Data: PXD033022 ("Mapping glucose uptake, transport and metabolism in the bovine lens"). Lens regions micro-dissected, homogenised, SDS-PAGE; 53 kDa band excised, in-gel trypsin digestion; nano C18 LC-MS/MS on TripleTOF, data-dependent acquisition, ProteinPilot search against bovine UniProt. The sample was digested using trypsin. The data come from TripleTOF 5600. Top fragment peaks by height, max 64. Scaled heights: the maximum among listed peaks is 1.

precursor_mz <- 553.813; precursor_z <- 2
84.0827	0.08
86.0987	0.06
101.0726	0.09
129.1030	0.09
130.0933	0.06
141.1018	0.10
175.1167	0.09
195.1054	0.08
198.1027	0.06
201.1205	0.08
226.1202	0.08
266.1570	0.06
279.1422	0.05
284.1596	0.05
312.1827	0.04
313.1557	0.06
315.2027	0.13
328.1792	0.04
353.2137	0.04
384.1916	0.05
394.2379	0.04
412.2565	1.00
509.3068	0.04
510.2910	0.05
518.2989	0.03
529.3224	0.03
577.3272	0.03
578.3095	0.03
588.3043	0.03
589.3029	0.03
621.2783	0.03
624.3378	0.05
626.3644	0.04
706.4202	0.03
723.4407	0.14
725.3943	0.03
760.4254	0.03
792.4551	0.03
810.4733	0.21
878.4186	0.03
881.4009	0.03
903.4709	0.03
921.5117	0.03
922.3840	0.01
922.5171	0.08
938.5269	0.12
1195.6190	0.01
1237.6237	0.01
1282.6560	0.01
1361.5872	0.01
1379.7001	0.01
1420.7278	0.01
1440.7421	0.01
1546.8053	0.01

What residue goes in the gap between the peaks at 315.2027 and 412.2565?
Difference 97.0538, in line with proline (P) (residue mass 97.0528).

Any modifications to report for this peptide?
No, nothing to report.

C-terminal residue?
Lysine (K).

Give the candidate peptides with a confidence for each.
APQSPTLPPAK
ID confidence: 99%

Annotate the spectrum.
Imm-L/I (86.10); Imm-Q (101.07); y1-H2O (129.10); a2 (141.10); y2-NH3 (201.12); PQ internal (226.12); b3-H2O (279.14); y3 (315.20); b4 (384.19); y4 (412.26); y10²⁺ (518.30); PQSPTL internal (624.34); y7-NH3 (706.42); y7 (723.44); y8-H2O (792.46); y8 (810.47); y9-NH3 (921.51); y9 (938.53)